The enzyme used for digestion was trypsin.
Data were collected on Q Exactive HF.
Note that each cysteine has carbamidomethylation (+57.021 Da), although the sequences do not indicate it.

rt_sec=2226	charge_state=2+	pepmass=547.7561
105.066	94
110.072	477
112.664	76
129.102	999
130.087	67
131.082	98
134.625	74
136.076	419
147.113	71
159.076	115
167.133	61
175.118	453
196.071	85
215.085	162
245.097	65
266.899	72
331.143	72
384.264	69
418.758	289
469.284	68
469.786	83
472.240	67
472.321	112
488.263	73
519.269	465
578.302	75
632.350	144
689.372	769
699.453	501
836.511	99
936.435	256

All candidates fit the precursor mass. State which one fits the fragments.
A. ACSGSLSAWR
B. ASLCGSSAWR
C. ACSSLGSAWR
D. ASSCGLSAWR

Choose D, ASSCGLSAWR. Matched ions (b and y): 3 for A, 4 for B, 3 for C and 6 for D.

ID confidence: 0.99
Ions assigned:
131.082,a2
159.076,b2
175.118,y1
331.143,int. CGL
519.269,y4
632.350,y5
689.372,y6
936.435,y8